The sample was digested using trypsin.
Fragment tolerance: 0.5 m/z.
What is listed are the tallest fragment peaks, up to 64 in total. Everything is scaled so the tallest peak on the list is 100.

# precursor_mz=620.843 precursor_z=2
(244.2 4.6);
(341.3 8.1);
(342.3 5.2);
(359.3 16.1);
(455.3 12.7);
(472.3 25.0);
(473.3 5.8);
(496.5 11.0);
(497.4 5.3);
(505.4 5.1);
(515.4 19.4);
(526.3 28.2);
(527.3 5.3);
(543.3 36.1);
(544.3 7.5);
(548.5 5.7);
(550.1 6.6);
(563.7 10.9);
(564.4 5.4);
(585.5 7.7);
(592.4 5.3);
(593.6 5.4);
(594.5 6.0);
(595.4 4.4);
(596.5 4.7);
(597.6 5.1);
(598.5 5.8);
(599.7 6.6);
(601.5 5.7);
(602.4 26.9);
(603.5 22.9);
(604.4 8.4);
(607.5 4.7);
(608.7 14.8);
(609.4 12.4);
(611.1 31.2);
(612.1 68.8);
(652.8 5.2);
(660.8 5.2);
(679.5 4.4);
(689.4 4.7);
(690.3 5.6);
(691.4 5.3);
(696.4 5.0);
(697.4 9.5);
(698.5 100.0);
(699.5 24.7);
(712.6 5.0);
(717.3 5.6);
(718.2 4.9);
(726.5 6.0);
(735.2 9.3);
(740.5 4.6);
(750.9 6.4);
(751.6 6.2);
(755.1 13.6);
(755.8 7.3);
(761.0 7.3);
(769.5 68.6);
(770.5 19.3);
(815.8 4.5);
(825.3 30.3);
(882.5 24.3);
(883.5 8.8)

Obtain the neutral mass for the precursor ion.
Evaluating 2 × (m/z − 1.00728) gives 1239.671 Da.

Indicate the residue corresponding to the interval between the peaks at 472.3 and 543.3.
Difference 71.0, in line with alanine (A) (residue mass 71.0).

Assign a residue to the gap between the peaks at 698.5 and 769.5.
Here the gap is 71.0, a match for alanine (A) with its residue mass of 71.0.

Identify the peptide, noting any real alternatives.
NPFLAPVNVNR
Chance of being right: 99%

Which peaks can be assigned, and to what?
601.5: y5 | 698.5: y6 | 769.5: y7 | 882.5: y8 | 359.3: b3 | 472.3: b4 | 543.3: b5 | 341.3: b3-H2O | 455.3: b4-NH3 | 526.3: b5-NH3 | 515.4: y9++ or a5 | 612.1: parent-H2O++ | 473.3: b4 isotope | 527.3: b5-NH3 isotope | 544.3: b5 isotope | 699.5: y6 isotope | 770.5: y7 isotope | 883.5: y8 isotope